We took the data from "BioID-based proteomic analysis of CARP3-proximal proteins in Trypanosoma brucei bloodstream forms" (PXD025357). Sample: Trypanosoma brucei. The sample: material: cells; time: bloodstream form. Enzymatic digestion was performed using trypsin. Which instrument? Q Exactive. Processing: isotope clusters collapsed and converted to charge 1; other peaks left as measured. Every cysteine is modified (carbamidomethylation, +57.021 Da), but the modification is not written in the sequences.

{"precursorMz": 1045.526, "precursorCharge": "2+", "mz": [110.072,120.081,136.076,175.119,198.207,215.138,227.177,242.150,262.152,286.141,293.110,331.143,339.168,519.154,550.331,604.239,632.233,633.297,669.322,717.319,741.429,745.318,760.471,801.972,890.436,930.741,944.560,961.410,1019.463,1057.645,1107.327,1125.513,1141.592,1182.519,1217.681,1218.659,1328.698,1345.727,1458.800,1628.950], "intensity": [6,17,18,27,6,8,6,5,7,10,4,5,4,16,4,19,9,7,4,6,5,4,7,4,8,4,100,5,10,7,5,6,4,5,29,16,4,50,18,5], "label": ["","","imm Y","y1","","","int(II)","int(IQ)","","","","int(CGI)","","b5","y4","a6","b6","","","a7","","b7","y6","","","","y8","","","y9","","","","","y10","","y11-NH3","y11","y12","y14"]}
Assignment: N(+0.98)GECGIIQCLPSPIYLVR (0.95)
Modified residues: deamidation on N1; Chemical formula: C91H148N24O28S2; Monoisotopic mass: 2089.0336 Da; Matched intensity: 70%; Backbone bonds with an ion: 10 of 17; Neutral mass: 2089.037 Da; Order not shown by the fragments: N1-C4, P11-S12, P13-I14, Y15-V17